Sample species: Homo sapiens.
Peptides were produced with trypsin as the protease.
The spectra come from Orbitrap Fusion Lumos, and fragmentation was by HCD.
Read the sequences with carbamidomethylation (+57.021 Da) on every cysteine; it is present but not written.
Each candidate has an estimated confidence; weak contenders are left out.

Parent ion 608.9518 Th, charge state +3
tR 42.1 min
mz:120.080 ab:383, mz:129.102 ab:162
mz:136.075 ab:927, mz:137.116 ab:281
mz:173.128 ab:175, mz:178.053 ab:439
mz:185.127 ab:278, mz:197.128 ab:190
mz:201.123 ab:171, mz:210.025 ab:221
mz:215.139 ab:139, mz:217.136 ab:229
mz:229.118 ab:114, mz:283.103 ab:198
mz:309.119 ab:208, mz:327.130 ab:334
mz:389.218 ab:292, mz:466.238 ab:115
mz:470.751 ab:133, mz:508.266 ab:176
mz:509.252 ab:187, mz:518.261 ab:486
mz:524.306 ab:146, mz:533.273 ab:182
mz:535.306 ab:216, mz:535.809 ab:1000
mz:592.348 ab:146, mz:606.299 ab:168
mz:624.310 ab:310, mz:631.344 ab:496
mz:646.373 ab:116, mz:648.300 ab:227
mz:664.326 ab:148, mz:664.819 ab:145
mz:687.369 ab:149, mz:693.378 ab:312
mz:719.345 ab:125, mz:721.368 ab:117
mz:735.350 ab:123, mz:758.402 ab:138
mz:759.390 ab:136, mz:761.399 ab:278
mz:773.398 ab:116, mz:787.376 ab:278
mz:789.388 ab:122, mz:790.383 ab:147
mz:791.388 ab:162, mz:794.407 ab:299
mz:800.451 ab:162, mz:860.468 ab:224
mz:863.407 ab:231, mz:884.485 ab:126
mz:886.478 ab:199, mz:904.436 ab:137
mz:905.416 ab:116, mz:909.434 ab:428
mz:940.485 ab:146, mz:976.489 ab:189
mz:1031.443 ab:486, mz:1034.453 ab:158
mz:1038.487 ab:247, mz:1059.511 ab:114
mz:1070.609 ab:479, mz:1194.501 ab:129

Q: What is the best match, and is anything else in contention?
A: NR(+10)GQGTYEDYLEGFR(+10)
Confidence in the match: high

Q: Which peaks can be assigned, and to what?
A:
- 185.127: y1 +R(+10)
- 389.218: y3 +GF
- 518.261: y4 +E
- 631.344: y5 +L
- 794.407: y6 +Y
- 909.434: y7 +D
- 1038.487: y8 +E
- 466.238: b4
- 624.310: b6 +GT
- 787.376: b7 +Y
- 1031.443: b9 +ED
- 1194.501: b10 +Y
- 606.299: b6-H2O
- 120.080: immonium F
- 136.075: immonium Y

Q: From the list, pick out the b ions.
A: b4, b6, b7, b9 and b10.

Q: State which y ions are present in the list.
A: y1, y3, y4, y5, y6, y7 and y8.

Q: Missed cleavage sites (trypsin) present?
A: None were missed.

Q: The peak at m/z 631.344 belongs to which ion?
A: m/z 631.344 = y5; the last 5 residues (LEGFR), charge 1+.